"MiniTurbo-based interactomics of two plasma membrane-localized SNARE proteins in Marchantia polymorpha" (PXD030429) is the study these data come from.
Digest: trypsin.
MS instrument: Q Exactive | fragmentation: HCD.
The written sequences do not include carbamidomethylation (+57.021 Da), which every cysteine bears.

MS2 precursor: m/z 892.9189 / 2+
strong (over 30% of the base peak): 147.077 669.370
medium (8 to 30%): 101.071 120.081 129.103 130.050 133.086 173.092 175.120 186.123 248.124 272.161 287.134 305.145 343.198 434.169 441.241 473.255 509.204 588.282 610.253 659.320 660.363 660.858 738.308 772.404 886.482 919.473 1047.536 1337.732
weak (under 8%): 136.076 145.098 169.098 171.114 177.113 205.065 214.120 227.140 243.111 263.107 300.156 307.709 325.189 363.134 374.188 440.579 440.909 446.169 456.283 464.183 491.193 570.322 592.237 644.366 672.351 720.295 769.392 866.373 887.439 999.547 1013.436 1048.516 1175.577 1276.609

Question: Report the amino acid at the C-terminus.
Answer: The residue is glutamine (Q).

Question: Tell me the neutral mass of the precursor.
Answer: M = (m/z − 1.00728) × 2 = 1783.823 Da.

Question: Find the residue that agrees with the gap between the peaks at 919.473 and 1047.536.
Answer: The interval measures 128.063 and matches glutamine (Q), residue mass 128.059.

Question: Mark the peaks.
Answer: imm. Q at 101.071, imm. F at 120.081, y1-NH3 at 130.050, y1 at 147.077, b2-NH3 at 169.098, b2 at 186.123, y2 at 248.124, y3-H2O at 287.134, int(DAL) at 300.156, y3 at 305.145, int(TGM(ox)G) at 363.134, b4 at 374.188, y4-H2O at 434.169, b5 at 473.255, y5-H2O at 491.193, y5 at 509.204, b6 at 588.282, y6-H2O at 592.237, y6 at 610.253, b7 at 659.320, y8-H2O at 720.295, y8 at 738.308, b8 at 772.404, y9 at 866.373, b9 at 919.473, y10 at 1013.436, b10 at 1047.536, b12 at 1175.577

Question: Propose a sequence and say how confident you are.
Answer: GKGMVDALFQGATGM(ox)GTQ
P(correct): 99%
Other contenders: -

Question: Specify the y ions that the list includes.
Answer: y1, y2, y3, y5, y6, y8, y9 and y10.

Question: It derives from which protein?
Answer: Ribulose bisphosphate carboxylase/oxygenase activase, chloroplastic (AXG93_3242s1460, A0A176WIP6), residues 88 to 105 (not unique: other genes encoding it, 1).

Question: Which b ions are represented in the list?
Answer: b2, b4, b5, b6, b7, b8, b9, b10 and b12.

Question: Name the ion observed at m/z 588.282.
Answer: The ion observed at m/z 588.282 is b6. It represents the first 6 residues (GKGMVD), charge 1+.